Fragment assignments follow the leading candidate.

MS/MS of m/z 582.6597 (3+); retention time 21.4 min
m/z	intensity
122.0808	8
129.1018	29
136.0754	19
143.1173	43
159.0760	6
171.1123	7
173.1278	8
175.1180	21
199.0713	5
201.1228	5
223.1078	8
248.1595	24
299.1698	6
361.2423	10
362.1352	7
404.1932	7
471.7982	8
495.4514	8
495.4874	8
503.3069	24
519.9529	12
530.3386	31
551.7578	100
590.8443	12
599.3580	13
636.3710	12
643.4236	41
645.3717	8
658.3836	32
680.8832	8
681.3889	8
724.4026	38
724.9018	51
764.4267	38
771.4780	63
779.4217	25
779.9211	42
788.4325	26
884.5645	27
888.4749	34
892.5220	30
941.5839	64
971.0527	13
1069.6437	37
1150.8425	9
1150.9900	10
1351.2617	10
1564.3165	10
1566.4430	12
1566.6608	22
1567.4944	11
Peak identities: 175.1180 is y1; 530.3386 is y4; 643.4236 is y5; 771.4780 is y6; 884.5645 is y7; 941.5839 is y8; 1069.6437 is y9; 599.3580 is y10^2; 680.8832 is y11^2; 724.4026 is y12^2; 788.4325 is y13^2; 171.1123 is b2; 299.1698 is b3; 590.8443 is y10-17^2; 779.4217 is y13-18^2; 779.9211 is y13-17^2; 143.1173 is a2; 136.0754 is immonium Y; 681.3889 is y11^2 iso1; 724.9018 is y12^2 iso1
Best match: AVQSYQQGIQIVQKR, 0.99
Modified residues: none
Calculated mass: 1744.9584 Da
Share of listed intensity explained: 52%
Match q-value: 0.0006
Protein match: Kinesin-like protein (SS50377_14110, V6LQY3)
Location: 506-520
Order not shown by the fragments: A1-V2, V12-K14
Another precursor seems to contribute: SALKQFQITK (2+), giving 159.0760 is b2; 248.1595 is y2; 361.2423 is y3; 636.3710 is y5; 764.4267 is y6; 892.5220 is y7

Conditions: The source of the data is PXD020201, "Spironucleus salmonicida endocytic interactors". Biological source: Spironucleus salmonicida. Cleaved with trypsin. Instrument of acquisition: Orbitrap Fusion Lumos.